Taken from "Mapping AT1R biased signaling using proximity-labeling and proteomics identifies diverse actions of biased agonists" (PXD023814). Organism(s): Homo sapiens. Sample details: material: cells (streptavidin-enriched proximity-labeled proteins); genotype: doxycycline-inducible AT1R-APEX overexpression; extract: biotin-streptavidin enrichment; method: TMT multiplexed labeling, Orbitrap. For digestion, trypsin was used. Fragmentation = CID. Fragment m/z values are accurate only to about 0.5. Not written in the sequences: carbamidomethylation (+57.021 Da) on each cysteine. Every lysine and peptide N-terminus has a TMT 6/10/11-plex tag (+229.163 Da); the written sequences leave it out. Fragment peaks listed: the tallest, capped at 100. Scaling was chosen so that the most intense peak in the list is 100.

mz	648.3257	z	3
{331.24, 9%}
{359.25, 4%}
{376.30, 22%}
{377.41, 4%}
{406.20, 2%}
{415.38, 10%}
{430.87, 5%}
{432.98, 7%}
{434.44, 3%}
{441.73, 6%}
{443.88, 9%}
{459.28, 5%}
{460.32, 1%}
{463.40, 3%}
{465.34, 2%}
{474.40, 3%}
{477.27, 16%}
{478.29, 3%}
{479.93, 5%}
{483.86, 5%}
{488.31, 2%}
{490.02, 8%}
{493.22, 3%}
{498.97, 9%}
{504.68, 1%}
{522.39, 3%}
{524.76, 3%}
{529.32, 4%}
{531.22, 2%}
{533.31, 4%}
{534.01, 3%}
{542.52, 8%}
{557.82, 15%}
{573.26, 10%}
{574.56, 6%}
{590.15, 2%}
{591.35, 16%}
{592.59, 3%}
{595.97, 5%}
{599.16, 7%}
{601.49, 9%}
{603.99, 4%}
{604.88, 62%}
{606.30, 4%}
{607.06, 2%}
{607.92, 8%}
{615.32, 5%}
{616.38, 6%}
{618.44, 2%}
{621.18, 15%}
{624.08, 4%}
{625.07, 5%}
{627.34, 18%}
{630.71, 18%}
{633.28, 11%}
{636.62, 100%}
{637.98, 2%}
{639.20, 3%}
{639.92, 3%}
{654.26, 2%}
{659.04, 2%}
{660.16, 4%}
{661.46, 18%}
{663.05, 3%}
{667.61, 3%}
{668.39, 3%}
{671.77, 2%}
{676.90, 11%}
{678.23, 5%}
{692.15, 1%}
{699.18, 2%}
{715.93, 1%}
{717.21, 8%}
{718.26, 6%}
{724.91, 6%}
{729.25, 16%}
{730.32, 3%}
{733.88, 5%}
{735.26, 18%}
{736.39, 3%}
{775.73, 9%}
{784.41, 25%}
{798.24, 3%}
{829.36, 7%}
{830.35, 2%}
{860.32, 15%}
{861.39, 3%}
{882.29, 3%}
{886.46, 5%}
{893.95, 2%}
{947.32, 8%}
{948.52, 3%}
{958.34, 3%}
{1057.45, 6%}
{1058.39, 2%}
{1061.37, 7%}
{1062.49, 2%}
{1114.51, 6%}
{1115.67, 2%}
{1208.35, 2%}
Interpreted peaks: 331.24 = a1, 376.30 = y1, 377.41 = y1 13C, 441.73 = y6(2+), 459.28 = y2-H2O, 460.32 = y2-H2O 13C, 477.27 = y2, 478.29 = y2 13C, 488.31 = b2, 498.97 = y7(2+), 542.52 = y8(2+), 573.26 = a3 or y3-H2O, 591.35 = y3, 601.49 = b3, 604.88 = b8(2+), 633.28 = b9(2+), 671.77 = y10(2+), 676.90 = b10(2+), 678.23 = y4, 729.25 = b4, 730.32 = b4 13C, 735.26 = y5, 736.39 = y5 13C, 860.32 = b5, 861.39 = b5 13C, 882.29 = y6, 947.32 = b6, 948.52 = b6 13C, 1061.37 = b7, 1062.49 = b7 13C
Best hit: EEIQMSNM(ox)GSNTK
Certainty: 99%
Mods: oxidation on M8; Formula: C73[13C]8H137N19[15N]2O29S2; Monoisotopic mass: 1941.9542 Da; Precursor mass error: +0.6 ppm; Explained intensity: 38%; Bonds covered: 11 of 12; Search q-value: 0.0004; Protein match: Catenin delta-1 (CTNND1, O60716); Location: 886-898; Precursor neutral mass: 1941.955 Da